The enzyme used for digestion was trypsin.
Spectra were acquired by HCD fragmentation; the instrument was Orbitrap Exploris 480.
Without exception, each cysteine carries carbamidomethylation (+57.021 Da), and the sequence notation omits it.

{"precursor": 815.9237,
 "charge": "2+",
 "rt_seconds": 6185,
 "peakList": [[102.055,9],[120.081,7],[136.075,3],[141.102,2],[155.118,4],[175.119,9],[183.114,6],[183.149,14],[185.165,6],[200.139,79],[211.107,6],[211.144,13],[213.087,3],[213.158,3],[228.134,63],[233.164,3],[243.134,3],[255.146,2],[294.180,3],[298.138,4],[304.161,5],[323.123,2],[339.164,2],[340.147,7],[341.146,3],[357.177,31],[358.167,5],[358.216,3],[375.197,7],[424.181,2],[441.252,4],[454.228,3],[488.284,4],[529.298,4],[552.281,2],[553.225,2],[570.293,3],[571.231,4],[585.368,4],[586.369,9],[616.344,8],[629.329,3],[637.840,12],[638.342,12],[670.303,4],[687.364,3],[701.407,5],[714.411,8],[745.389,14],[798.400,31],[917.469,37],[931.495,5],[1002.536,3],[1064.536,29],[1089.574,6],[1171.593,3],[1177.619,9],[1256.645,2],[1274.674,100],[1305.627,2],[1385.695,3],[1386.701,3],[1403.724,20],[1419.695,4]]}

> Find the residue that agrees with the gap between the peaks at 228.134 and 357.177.
The interval measures 129.043 and matches glutamate (E), residue mass 129.043.

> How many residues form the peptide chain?
Number of residues: 14.

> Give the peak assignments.
mz,ion
175.119,y1 +R
304.161,y2 +E
375.197,y3 +A
488.284,y4 +I
616.344,y5 +Q
745.389,y6 +E
917.469,y8 +TA
1064.536,y9 +F
1177.619,y10 +L
1274.674,y11 +P
637.840,y11^2+
1403.724,y12 +E
228.134,b2 +NI
357.177,b3 +E
454.228,b4 +P
1256.645,b11
629.329,y11-NH3^2+
1385.695,y12-H2O
1386.701,y12-NH3
211.107,b2-NH3
339.164,b3-H2O
340.147,b3-NH3
798.400,b7-NH3
200.139,a2
183.149,int PL-CO
211.144,int PL
243.134,int IE
102.055,imm(E)
120.081,imm(F)
638.342,y11^2+ isotope

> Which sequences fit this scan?
NIEPLFTAEQIAER
Confidence: 0.99

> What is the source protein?
Hypoxanthine phosphoribosyltransferase (hprT, Q1MB68, Rhizobium johnstonii), residues 8 to 21; the same sequence is also encoded elsewhere (other genes: 2).

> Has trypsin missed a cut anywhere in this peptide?
No.

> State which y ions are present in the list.
y1, y2, y3, y4, y5, y6, y8, y9, y10, y11 and y12.